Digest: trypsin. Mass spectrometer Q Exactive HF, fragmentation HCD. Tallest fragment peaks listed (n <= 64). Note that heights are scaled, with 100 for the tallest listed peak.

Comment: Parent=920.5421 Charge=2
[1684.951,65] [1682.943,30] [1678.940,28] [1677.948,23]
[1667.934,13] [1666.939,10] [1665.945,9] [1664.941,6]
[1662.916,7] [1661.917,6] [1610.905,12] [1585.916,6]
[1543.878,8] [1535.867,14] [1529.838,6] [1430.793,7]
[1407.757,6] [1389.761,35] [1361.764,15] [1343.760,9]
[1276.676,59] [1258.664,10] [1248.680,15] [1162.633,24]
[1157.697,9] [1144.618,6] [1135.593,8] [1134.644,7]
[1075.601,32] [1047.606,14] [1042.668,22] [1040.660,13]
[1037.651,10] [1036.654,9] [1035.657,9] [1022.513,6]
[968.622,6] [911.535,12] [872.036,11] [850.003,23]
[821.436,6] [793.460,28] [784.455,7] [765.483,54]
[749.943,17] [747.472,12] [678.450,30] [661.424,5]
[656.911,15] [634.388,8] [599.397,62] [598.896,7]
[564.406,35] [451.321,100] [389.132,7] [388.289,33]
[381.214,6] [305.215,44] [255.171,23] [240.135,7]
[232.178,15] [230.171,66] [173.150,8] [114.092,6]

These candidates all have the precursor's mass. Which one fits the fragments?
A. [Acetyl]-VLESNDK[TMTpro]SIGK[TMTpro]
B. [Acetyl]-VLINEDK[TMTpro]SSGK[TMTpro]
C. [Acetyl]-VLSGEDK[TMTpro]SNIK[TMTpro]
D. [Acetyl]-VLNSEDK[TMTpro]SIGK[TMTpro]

Choice C, [Acetyl]-VLSGEDK[TMTpro]SNIK[TMTpro].

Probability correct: 0.99
Ions assigned: 451.32 is y1, 564.41 is y2, 678.45 is y3, 765.48 is y4, 599.40 is y5^2, 656.91 is y6^2, 749.94 is y8^2, 1585.92 is y9, 793.46 is y9^2, 850.00 is y10^2, 255.17 is b2, 1075.60 is b7, 1162.63 is b8, 1276.68 is b9, 1389.76 is b10, 661.42 is y3-NH3, 747.47 is y4-H2O, 784.46 is y9-H2O^2, 381.21 is b4-H2O, 1144.62 is b8-H2O, 1258.66 is b9-H2O, 114.09 is a1, 1047.61 is a7, 1134.64 is a8, 1248.68 is a9, 1361.76 is a10, 911.54 is precursor-H2O^2, 389.13 is SGED internal, 634.39 is K[TMTpro]SN internal, 305.22 is tag ion